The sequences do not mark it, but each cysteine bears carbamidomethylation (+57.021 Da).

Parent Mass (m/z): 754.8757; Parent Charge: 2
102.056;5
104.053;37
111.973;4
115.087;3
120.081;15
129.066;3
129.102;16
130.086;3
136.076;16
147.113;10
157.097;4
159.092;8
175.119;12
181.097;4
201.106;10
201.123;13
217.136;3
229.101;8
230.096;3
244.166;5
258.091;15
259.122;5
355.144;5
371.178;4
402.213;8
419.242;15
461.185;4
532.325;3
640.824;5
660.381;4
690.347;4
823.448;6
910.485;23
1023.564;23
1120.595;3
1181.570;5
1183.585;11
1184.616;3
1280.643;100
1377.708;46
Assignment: MPPCISYQIPFR (0.99)
Chemical formula: C69H105N17O17S2
Intensity explained: 80%
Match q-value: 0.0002
Protein match: Lysine--tRNA ligase (lysK, S6A0Z2)
Position in protein: 372-383
Order taken from the database: P10-F11
Peak assignments:
* 175.119 = y1
* 419.242 = y3
* 532.325 = y4
* 660.381 = y5
* 823.448 = y6
* 910.485 = y7
* 1023.564 = y8
* 1183.585 = y9
* 1280.643 = y10
* 640.824 = y10^2+
* 1377.708 = y11
* 229.101 = b2
* 402.213 = y3-NH3
* 201.106 = a2
* 201.123 = internal IS
* 230.096 = internal PC-CO
* 258.091 = internal PC
* 355.144 = internal PPC
* 371.178 = internal PCI
* 104.053 = imm M
* 120.081 = imm F
* 136.076 = imm Y

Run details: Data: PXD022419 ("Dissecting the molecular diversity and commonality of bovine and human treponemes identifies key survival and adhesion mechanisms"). Experimental condition: organism: Treponema pedis; material: cell pellet. Cleaved with trypsin. The experiment used Q Exactive as its mass spectrometer.